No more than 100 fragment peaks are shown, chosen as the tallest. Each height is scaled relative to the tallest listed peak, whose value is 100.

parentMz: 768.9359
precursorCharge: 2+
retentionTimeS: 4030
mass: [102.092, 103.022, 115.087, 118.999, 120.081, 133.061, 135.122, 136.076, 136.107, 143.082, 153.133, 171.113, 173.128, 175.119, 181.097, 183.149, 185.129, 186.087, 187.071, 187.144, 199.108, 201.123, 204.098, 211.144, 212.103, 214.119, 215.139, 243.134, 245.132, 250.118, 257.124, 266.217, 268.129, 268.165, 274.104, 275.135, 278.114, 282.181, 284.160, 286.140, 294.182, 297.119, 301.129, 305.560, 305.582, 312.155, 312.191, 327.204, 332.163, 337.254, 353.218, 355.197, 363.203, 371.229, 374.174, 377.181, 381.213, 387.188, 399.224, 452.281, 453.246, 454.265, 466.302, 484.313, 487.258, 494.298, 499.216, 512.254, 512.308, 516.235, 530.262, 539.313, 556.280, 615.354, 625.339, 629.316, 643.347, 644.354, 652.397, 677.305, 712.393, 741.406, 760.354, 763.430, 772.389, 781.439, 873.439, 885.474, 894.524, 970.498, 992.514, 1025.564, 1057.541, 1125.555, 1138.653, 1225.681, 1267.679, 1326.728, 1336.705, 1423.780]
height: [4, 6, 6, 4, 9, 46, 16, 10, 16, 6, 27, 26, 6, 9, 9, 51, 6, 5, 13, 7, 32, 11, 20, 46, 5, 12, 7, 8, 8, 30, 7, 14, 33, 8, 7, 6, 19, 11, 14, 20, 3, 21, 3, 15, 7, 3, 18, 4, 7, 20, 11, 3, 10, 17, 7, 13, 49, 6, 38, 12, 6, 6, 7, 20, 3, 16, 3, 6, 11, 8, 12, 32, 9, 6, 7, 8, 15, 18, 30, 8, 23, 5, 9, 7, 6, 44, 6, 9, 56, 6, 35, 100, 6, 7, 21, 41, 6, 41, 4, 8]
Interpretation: LPTSIMLEISDALK[Label:13C(6)]
Match confidence: 0.99
PTMs: a heavy SILAC label on K14 | Theoretical neutral mass: 1535.8576 Da | Precursor error: -0.2 ppm | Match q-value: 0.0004 | Precursor neutral mass: 1535.857 Da | Stretches of unproven order: none
Fragment ions:
y1+	153.133
y2+	266.217
y3+	337.254
y4+	452.281
y5+	539.313
y6+	652.397
y7+	781.439
y8+	894.524
y9+	1025.564
y10+	1138.653
y11+	1225.681
y12+	1326.728
y13+	1423.780
y13++	712.393
b2+	211.144
b3+	312.191
b4+	399.224
b5+	512.308
b6+	643.347
b8+	885.474
y1-H2O+	135.122
y1-NH3+	136.107
y7-H2O+	763.430
b3-H2O+	294.182
b4-H2O+	381.213
b5-H2O+	494.298
b6-H2O+	625.339
a2+	183.149
a4+	371.229
a5+	484.313
a6+	615.354
PT-CO internal	171.113
SI-CO internal	173.128
PT-H2O internal	181.097
AL internal	185.129
DA internal	187.071
PT internal	199.108
SI internal	201.123
LE-CO internal	215.139
LE internal	243.134
IM internal	245.132
PTS-H2O internal	268.129
SDA internal	274.104
PTS internal	286.140
SIM internal	332.163
MLE internal	374.174
ISDA internal	387.188
IMLE internal	487.258
PTSIM internal	530.262

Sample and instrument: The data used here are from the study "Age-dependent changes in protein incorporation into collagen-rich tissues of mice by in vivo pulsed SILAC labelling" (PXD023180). Source organism: Mus musculus. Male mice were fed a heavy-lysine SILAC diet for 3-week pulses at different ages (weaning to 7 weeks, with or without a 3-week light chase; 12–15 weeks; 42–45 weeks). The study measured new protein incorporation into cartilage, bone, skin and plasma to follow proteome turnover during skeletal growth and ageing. Sample details: treatment: pulsed SILAC heavy lysine diet. Digestion: trypsin. Fragment ions were generated by HCD.